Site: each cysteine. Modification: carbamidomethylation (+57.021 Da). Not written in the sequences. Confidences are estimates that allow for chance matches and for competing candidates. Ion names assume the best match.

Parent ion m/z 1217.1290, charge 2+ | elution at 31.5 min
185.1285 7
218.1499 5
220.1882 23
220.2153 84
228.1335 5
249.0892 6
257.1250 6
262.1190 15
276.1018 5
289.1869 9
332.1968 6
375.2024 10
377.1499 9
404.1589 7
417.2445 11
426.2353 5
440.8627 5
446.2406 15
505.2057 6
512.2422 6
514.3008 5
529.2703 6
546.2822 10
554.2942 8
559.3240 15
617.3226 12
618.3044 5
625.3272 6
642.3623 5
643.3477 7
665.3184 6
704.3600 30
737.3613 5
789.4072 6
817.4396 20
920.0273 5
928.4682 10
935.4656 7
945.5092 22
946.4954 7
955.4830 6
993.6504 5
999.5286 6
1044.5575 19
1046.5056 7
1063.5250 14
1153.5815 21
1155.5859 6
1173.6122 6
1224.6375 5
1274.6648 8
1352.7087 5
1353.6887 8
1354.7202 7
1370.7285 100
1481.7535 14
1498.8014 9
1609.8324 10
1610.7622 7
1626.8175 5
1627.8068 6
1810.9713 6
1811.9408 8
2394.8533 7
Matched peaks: 185.1285 is b2, 218.1499 is y2, 228.1335 is NL internal, 249.0892 is TM(ox) internal, 257.1250 is QQ internal, 262.1190 is FN internal, 276.1018 is M(ox)Q internal, 289.1869 is y3, 332.1968 is b3, 375.2024 is LFN internal, 377.1499 is TM(ox)Q internal, 404.1589 is M(ox)QQ internal, 417.2445 is y4, 426.2353 is PTQV internal, 446.2406 is b4, 505.2057 is TM(ox)QQ internal, 546.2822 is y5, 554.2942 is PTQVQ internal, 559.3240 is b5, 617.3226 is y6, 642.3623 is b6-H2O, 643.3477 is b6-NH3, 704.3600 is y7, 789.4072 is b7-H2O, 817.4396 is y8, 928.4682 is y9-NH3, 935.4656 is b8, 945.5092 is y9, 999.5286 is b9-CH4SO, 1044.5575 is y10, 1046.5056 is b9-NH3, 1063.5250 is b9, 1155.5859 is y11-NH3, 1352.7087 is y13-H2O, 1353.6887 is y13-NH3, 1370.7285 is y13, 1481.7535 is y14-NH3, 1498.8014 is y14, 1609.8324 is y15-NH3
Best match: ALFNLTM(ox)QQPTQVQLSAEQAAK
Confidence: confident
Modifications: oxidation on M7
Elemental formula: C105H173N29O35S
Calculated monoisotopic mass: 2432.2370 Da
Precursor error: +2.7 ppm
Protein match: Alveolin domain containing intermediate filament IMC1 (BN1205_024030, A0A0F7V263)
Protein's organism: Toxoplasma gondii
Observed mass: 2432.243 Da

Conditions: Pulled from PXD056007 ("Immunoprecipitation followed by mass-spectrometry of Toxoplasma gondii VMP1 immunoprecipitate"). Species of origin: Toxoplasma gondii RH. The sample: strain: RH TIR1; material: tachyzoites grown in human foreskin fibroblasts; genotype: VMP1 auxin-inducible degron, HA-tagged; treatment: no auxin (IAA); time: 48 h post-infection; extract: anti-HA immunoprecipitate. Digested with trypsin. Note that the data were acquired on Q Exactive HF with HCD fragmentation.